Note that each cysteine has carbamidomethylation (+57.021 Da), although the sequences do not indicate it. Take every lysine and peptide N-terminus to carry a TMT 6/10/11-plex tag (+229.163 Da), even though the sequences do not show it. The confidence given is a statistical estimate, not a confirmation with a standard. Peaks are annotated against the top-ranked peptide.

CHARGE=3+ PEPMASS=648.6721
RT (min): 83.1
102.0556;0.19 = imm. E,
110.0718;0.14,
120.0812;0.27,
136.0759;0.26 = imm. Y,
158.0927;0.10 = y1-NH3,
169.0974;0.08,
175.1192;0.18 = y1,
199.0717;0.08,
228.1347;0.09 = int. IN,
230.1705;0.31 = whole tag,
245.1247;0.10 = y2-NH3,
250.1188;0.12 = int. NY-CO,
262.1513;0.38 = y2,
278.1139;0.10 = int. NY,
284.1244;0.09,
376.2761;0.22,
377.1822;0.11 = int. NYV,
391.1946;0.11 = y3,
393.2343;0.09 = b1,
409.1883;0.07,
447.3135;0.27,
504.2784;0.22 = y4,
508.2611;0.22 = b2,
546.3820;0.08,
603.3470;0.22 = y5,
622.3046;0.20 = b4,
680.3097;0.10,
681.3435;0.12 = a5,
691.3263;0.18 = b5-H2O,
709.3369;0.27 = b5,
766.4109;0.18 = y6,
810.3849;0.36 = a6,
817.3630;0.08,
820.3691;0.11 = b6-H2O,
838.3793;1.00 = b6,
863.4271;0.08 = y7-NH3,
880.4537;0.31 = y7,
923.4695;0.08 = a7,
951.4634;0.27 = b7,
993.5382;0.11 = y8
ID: YDGGSEIINYVLESR
Chance of being right: 0.99
PTMs: only the fixed ones
Error: +5.4 ppm
Backbone bonds with an ion: 13 of 14
Source protein: Titin (Ttn, A2ASS6)
Position in protein: 18531-18545
Protein's organism: Mus musculus
Neutral mass: 1942.994 Da

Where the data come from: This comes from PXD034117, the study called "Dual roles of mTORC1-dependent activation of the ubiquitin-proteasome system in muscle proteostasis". The sample was taken from Mus musculus. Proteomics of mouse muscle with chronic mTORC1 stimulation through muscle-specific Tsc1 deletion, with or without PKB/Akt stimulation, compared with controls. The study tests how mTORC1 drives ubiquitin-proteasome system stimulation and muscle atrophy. Sample details: material: skeletal muscle. Protein cleavage by trypsin. Mass spectrometer used: Q Exactive HF.